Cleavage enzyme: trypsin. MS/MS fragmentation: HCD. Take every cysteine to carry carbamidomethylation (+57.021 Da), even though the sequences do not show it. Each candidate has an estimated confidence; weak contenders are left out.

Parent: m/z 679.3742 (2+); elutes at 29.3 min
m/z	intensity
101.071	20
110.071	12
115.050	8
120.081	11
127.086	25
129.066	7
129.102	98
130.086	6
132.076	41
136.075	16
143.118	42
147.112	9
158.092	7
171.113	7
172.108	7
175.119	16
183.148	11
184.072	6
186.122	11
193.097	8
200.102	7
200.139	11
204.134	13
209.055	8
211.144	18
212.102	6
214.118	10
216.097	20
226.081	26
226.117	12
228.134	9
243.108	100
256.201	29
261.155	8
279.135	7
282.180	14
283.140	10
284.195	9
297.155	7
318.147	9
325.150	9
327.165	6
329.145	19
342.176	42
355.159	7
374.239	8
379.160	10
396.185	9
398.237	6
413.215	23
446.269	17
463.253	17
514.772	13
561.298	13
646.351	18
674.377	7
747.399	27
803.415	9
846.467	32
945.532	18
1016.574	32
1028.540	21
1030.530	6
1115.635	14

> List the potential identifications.
NQVAVVTGGGTGIGK
How sure: 0.99

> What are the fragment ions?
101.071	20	immonium Q
110.071	12	n/a
115.050	8	n/a
120.081	11	n/a
127.086	25	n/a
129.066	7	n/a
129.102	98	y1-H2O
130.086	6	y1-NH3
132.076	41	n/a
136.075	16	n/a
143.118	42	n/a
147.112	9	y1
158.092	7	n/a
171.113	7	n/a
172.108	7	n/a
175.119	16	n/a
183.148	11	n/a
184.072	6	n/a
186.122	11	y2-H2O
193.097	8	n/a
200.102	7	n/a
200.139	11	n/a
204.134	13	y2
209.055	8	n/a
211.144	18	n/a
212.102	6	n/a
214.118	10	n/a
216.097	20	TGG internal
226.081	26	b2-NH3
226.117	12	n/a
228.134	9	GIG internal
243.108	100	b2
256.201	29	n/a
261.155	8	n/a
279.135	7	n/a
282.180	14	n/a
283.140	10	n/a
284.195	9	n/a
297.155	7	n/a
318.147	9	n/a
325.150	9	b3-NH3
327.165	6	n/a
329.145	19	n/a
342.176	42	b3
355.159	7	n/a
374.239	8	y4
379.160	10	n/a
396.185	9	b4-NH3
398.237	6	QVAV internal
413.215	23	b4
446.269	17	n/a
463.253	17	n/a
514.772	13	n/a
561.298	13	n/a
646.351	18	y8
674.377	7	n/a
747.399	27	y9
803.415	9	n/a
846.467	32	y10
945.532	18	y11
1016.574	32	y12
1028.540	21	n/a
1030.530	6	n/a
1115.635	14	y13

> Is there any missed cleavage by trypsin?
No missed sites.